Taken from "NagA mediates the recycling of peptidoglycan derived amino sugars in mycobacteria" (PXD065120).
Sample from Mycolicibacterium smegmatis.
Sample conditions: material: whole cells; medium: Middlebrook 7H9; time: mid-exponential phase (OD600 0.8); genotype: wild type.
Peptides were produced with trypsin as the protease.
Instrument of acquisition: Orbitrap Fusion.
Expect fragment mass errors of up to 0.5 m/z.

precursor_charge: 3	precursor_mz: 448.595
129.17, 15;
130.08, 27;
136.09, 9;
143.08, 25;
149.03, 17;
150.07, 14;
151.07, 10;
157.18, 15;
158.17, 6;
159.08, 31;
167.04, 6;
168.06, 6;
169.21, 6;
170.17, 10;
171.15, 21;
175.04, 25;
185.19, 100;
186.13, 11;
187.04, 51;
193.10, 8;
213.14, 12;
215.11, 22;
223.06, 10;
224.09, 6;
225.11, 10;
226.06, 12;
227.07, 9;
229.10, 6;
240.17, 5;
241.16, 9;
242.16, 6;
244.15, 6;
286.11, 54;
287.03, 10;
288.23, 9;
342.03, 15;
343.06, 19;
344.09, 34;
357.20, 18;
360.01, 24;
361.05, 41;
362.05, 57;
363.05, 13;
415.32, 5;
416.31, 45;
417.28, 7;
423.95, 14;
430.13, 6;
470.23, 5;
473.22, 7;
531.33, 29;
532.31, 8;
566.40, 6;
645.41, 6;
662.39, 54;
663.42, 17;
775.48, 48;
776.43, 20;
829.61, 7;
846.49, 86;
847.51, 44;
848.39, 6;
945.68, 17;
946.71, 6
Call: LVDAVALMDKLR (firm, 99%)
Modifications: none
Formula: C59H106N16O17S
Monoisotopic mass: 1342.7643 Da
Explained intensity: 47%
Cleavages seen: 9 of 11
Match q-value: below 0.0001
Source protein: Nucleoside triphosphate pyrophosphohydrolase (mazG, A0R3C4)
Taxon: Mycolicibacterium smegmatis
Precursor neutral mass: 1342.763 Da
Order not shown by the fragments: L1-V2, D3-A4
Labelled peaks: 157.18: y1-H2O; 175.04: y1; 185.19: a2; 213.14: b2; 288.23: y2; 342.03: b7++; 416.31: y3; 417.28: y3 isotope; 423.95: y7++; 473.22: y8++; 531.33: y4; 532.31: y4 isotope; 566.40: y10++; 645.41: y5-NH3; 662.39: y5; 663.42: y5 isotope; 775.48: y6; 776.43: y6 isotope; 846.49: y7; 847.51: y7 isotope; 945.68: y8; 946.71: y8 isotope